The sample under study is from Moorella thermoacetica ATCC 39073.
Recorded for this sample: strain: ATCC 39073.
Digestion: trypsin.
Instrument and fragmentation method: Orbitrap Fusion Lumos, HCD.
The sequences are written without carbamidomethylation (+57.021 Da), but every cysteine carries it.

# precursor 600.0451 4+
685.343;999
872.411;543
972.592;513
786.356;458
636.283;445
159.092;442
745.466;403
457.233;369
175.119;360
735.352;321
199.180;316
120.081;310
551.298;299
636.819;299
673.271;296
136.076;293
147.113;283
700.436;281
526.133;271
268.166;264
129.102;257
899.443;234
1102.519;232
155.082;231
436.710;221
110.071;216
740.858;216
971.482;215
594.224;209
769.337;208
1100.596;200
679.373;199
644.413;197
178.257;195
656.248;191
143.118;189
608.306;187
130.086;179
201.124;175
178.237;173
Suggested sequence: WAYHDILEPGIMVHVSETGDK, probability 0.99
Precursor neutral mass: 2396.151 Da
Peak annotations: y1 = 147.113, y6 = 636.283, y7 = 735.352, y8 = 872.411, y8(2+) = 436.710, y9 = 971.482, y10 = 1102.519, y11(2+) = 608.306, y12(2+) = 636.819, y13(2+) = 685.343, y13(3+) = 457.233, b5 = 673.271, b6 = 786.356, b7 = 899.443, y1-H2O = 129.102, y1-NH3 = 130.086, y14-H2O(2+) = 740.858, int PG = 155.082, int PGI = 268.166, imm. H = 110.071, imm. Y = 136.076, imm. W = 159.092